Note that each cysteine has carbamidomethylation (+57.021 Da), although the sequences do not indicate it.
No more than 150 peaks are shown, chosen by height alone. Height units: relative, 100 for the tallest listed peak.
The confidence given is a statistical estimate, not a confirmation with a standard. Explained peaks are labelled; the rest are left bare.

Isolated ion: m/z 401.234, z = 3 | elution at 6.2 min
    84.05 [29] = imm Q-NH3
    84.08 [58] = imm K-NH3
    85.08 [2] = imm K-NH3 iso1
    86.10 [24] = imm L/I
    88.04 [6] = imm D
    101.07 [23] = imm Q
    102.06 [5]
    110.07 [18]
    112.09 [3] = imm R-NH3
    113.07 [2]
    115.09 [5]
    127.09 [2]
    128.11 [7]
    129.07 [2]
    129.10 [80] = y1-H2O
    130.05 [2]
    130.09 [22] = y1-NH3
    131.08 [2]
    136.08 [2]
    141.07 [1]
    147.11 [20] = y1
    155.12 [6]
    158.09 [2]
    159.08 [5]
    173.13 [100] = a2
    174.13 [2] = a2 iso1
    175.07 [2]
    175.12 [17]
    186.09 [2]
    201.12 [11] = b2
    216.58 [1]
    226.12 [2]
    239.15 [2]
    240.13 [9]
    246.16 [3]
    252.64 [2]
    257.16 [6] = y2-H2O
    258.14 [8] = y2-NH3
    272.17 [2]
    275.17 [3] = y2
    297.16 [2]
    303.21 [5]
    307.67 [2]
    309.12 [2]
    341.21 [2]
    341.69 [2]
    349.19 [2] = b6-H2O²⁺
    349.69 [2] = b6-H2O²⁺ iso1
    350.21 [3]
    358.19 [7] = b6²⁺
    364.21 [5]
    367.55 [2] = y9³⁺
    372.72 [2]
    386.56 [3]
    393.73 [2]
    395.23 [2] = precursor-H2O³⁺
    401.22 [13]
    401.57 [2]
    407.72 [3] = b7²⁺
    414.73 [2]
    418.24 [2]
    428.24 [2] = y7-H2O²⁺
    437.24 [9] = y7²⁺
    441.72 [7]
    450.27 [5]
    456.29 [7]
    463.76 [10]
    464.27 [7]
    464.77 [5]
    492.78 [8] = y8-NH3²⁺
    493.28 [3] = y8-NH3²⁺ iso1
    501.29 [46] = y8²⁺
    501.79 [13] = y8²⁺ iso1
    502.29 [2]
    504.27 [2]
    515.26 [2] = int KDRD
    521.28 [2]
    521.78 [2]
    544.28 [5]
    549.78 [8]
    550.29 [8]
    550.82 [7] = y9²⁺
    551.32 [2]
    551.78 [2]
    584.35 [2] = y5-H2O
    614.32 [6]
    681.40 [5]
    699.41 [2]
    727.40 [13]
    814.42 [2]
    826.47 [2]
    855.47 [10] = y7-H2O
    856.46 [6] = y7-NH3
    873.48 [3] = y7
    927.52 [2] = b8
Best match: TVKDRDVLQK
Estimated confidence: near certain
Alternatives: none found
Explained intensity: 68% | Bonds covered: 7 of 9 | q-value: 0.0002 | Neutral mass: 1200.680 Da | Order not fixed by the main ion series: D4-D6

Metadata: The sample was prepared from Myxococcus xanthus DK 1622. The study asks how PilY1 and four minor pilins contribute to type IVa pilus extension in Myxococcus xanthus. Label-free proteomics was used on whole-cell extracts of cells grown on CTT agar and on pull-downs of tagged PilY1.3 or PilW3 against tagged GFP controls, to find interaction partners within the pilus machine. Conditions of this sample: strain: DK1622 derivative. The digest was prepared with trypsin. Data acquired on Q Exactive.